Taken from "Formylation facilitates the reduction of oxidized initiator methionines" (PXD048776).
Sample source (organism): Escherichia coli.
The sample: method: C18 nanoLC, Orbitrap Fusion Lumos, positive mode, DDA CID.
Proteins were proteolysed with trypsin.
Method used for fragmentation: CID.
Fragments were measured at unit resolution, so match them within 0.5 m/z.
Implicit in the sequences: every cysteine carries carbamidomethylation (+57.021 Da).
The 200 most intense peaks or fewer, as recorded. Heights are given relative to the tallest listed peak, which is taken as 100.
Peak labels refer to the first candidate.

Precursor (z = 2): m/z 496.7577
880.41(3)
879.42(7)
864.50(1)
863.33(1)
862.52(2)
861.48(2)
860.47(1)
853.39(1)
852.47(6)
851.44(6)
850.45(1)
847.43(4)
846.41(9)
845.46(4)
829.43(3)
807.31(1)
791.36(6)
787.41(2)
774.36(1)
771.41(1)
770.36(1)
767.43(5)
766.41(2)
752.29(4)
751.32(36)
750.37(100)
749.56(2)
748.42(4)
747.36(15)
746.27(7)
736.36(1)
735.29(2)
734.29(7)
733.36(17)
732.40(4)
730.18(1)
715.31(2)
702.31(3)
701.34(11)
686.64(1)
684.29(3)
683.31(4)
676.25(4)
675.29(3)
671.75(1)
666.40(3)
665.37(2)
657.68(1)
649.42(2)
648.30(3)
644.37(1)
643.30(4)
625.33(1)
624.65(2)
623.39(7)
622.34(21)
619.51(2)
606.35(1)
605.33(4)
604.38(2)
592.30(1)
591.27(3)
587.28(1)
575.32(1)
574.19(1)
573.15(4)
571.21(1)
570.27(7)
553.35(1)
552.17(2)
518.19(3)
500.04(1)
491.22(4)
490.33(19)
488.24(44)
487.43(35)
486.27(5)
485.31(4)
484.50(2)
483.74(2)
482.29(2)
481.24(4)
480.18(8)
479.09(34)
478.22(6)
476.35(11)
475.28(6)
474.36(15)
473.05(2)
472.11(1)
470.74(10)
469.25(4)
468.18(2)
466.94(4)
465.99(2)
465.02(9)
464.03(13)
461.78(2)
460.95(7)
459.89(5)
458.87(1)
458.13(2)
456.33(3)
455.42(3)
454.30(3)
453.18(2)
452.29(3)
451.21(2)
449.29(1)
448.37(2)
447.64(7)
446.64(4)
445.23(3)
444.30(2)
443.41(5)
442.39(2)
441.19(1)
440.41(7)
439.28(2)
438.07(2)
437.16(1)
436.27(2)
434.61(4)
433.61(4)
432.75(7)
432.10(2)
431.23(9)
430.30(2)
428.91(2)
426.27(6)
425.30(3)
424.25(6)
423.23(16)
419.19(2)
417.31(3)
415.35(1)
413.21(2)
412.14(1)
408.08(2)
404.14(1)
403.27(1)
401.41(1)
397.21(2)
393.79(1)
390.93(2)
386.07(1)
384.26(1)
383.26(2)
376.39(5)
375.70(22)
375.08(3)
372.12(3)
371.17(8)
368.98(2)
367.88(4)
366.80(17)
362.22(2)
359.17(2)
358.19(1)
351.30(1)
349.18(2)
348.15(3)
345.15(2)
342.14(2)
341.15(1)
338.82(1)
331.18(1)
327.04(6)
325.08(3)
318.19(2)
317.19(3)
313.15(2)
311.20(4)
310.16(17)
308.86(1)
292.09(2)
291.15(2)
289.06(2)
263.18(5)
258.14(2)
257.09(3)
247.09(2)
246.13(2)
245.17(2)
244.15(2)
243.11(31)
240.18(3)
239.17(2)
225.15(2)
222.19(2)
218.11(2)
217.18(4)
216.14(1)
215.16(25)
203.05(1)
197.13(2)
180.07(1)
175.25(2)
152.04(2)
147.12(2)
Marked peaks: y_2 +M(+31.99)K = 310.16 | y_3 +L = 423.23 | y_5 +QA = 622.34 | y_6 +Q = 750.37 | y_6 2+ = 375.70 | y_7 +E = 879.42 | b_2 +LE = 243.11 | b_3 +Q = 371.17 | b_5 +QA = 570.27 | b_6 +L = 683.31 | b_7 +M(+31.99) = 846.41 | y_5-NH3 = 605.33 | y_6-NH3 = 733.36 | y_7-H2O 2+ = 431.23 | b_6-H2O = 665.37 | a_2 = 215.16 | p-H2O 2+ = 488.24 | b_3 isotope = 372.12 | y_3 isotope = 424.25 | b_5 isotope = 571.21 | y_5-NH3 isotope = 606.35 | y_5 isotope = 623.39 | y_6-NH3 isotope = 734.29 | y_6 isotope = 751.32 | b_7 isotope = 847.43 | y_7 isotope = 880.41
Putative peptide: LEQQALM(+31.99)K
Estimated confidence: high
Elemental formula: C41H73N11O15S; Calculated mass: 991.5008 Da; Explained intensity: 40%; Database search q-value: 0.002; From protein: Chaperone protein ClpB (clpB, P63285); Residues: 424-431; Observed mass: 991.501 Da; Residues the ladder does not order: Q4-A5